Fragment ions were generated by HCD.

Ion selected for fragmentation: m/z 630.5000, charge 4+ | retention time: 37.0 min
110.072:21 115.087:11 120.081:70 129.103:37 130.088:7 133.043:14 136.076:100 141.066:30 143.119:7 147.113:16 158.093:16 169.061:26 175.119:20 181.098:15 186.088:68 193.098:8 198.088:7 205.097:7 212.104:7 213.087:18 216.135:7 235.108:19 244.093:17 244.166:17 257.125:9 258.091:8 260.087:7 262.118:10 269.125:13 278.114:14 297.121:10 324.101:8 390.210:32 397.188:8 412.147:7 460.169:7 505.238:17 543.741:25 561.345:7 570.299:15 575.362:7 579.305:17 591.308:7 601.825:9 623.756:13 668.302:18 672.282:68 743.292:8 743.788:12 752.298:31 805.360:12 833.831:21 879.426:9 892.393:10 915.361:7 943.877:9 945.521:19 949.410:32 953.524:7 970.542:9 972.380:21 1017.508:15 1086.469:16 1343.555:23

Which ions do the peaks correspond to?
110.072 immonium H
120.081 immonium F
133.043 immonium C(cam)
136.076 immonium Y
158.093 a2
169.061 b2-NH3
175.119 y1
186.088 b2
205.097 internal-FG
244.093 internal-AGD
257.125 b3
258.091 internal-C[+57.0215]P
262.118 internal-FGG
269.125 y7^3
278.114 internal-GGY
297.121 b4-NH3
324.101 internal-YC[+57.0215]
390.210 y4
412.147 b5-NH3
505.238 y5
543.741 y10^2
623.756 y11^2
668.302 y6
672.282 y12^2
743.292 y13-H2O^2
743.788 y13-NH3^2
752.298 y13^2
805.360 y7
833.831 y14^2
892.393 y8
915.361 y15^2
943.877 y16^2
949.410 y9
972.380 y17^2
1086.469 y10
1343.555 y12

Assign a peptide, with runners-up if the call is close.
ANAGDFGGYYC[+57.0215]PC[+57.0215]HGSHYDASGR
Match confidence: high, 99%

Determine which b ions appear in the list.
b2 and b3.